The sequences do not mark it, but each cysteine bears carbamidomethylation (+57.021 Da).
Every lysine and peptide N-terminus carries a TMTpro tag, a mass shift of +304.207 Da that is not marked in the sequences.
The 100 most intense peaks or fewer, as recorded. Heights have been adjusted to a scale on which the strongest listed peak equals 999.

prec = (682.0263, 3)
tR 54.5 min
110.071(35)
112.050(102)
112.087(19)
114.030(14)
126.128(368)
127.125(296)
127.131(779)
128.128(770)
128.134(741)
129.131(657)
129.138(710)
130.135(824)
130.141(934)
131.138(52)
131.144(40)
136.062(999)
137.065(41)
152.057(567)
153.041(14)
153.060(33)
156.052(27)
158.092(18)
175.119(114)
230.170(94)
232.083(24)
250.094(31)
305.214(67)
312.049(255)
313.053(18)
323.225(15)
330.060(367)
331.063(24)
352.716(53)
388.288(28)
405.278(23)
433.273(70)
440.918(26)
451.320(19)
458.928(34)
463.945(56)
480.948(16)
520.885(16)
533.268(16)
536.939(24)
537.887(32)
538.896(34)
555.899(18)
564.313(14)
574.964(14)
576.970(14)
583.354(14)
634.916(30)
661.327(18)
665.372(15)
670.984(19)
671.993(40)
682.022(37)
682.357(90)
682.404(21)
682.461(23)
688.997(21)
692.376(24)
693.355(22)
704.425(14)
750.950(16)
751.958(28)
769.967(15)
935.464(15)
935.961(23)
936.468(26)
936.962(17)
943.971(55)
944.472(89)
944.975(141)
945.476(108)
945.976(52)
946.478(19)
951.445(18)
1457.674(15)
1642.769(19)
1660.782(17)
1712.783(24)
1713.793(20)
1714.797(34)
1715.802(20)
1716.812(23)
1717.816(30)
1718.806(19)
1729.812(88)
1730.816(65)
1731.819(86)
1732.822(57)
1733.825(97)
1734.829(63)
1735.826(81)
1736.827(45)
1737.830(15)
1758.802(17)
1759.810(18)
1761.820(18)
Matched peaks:
imm. R-NH3: 112.09
tag reporter: 126.13
tag reporter: 127.13
tag reporter: 127.13
tag reporter: 128.13
tag reporter: 128.13
tag reporter: 129.13
tag reporter: 129.14
tag reporter: 130.14
tag reporter: 130.14
tag reporter: 131.14
tag reporter: 131.14
y1-NH3: 158.09
y1: 175.12
cleaved tag: 305.21
a1: 405.28
b1: 433.27
y4: 533.27
b2: 564.31
y5: 661.33
prec+++: 682.02
b6++: 692.38
b3: 693.36
b5: 951.45
Candidate sequences:
#1 QMEEEKQQTER, strong
Modifications: only the fixed ones
Error: +0.9 ppm
Explained intensity: 58%
Bonds covered: 7 of 10
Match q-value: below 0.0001

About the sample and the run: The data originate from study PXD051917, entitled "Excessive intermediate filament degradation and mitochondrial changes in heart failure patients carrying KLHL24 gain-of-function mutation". The sample originates from Homo sapiens. Cleavage enzyme: trypsin. Instrument: Orbitrap Exploris 480, HCD.